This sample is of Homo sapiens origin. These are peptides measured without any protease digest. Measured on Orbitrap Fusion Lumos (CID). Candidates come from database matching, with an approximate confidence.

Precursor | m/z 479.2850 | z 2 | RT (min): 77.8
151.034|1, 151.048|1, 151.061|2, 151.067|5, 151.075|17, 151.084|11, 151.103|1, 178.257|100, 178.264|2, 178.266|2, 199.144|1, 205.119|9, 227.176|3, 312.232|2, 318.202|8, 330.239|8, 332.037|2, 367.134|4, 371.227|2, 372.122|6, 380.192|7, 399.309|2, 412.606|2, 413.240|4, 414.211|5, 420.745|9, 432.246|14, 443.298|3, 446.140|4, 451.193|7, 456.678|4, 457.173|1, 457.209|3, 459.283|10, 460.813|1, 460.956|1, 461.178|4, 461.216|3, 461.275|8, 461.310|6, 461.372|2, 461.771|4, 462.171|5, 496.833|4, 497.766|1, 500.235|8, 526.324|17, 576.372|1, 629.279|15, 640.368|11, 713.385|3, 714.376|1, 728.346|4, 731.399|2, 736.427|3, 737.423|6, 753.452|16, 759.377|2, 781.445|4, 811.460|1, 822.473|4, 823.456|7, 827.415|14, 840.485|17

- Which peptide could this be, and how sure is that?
  ILADLNLSV (0.99)

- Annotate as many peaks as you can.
  526.324: b5
840.485: b8
753.452: b7
432.246: y4
640.368: b6
205.119: y2
318.202: y3
823.456: b8-NH3
822.473: b8-H2O
413.240: b4
736.427: b7-NH3
713.385: y7-H2O
227.176: b2
731.399: y7